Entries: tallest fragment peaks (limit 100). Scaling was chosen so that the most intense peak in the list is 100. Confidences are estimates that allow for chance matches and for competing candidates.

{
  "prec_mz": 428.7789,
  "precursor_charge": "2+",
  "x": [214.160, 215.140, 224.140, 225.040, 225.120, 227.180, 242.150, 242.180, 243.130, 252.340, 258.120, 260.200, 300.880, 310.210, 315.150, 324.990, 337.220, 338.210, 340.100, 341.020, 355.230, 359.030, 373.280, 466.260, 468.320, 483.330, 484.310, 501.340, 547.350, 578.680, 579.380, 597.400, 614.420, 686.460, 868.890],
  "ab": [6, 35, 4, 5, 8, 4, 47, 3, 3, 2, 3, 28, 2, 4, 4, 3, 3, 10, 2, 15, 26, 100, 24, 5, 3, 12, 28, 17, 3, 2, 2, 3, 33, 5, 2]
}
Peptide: EILQILK - 0.95
Calculated mass: 855.5430 Da
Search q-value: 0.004
Neutral mass: 855.543 Da
Identified fragments: a2 (215.140), b2-H2O (225.120), int(LQ) (242.150), b2 (243.130), y2 (260.200), b3-H2O (338.210), int(ILQ) (355.230), y3 (373.280), b4-H2O (466.260), int(ILQI) (468.320), y4-H2O (483.330), y4-NH3 (484.310), y4 (501.340), y5-NH3 (597.400), y5 (614.420)

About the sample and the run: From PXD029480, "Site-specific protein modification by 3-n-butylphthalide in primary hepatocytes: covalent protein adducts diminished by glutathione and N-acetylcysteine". The sample was taken from Rattus norvegicus. Protease: trypsin. The mass spectrometer was Q Exactive HF-X.